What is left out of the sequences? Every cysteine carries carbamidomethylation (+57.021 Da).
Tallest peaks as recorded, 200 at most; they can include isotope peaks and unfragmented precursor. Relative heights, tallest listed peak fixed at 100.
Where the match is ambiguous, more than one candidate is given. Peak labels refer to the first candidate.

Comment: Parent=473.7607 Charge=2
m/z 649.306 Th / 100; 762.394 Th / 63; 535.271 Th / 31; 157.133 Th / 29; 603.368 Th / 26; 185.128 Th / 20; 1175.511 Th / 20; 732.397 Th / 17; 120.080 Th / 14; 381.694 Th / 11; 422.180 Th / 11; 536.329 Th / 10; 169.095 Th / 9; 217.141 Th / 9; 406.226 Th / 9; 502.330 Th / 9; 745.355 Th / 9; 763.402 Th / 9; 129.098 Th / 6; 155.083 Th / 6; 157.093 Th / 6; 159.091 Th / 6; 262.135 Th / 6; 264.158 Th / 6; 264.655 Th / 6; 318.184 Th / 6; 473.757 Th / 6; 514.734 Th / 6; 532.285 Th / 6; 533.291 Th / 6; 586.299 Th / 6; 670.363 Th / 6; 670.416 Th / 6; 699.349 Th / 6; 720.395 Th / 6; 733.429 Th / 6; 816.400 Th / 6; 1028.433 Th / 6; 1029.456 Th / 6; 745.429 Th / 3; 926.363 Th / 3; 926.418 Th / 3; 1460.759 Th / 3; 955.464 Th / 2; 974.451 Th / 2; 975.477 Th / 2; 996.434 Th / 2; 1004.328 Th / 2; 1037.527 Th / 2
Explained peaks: 422.180 = y3 +CSR, 535.271 = y4 +L, 649.306 = y5 +N, 762.394 = y6 +I, 381.694 = y6++, 185.128 = b2 +AL, 745.355 = y6-NH3, 157.133 = a2, 473.757 = parent++, 763.402 = y6 13C
Proposed peptide: ALINLCSR
Match confidence: 0.98
Also possible: none
Mods: only the fixed ones
Calculated mass: 945.5066 Da
Mass error: +0.3 ppm
Intensity explained: 53%
Backbone bonds with an ion: 4 of 7
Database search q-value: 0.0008
Source protein: Protein transport protein SEC23 (LOC101504968, A0A1S2YUN1)
Measured neutral mass: 945.507 Da

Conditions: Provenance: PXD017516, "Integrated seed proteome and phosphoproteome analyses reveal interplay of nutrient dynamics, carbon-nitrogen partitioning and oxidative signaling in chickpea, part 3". Origin (species): Cicer arietinum. Digestion: trypsin. Source instrument: TripleTOF 6600.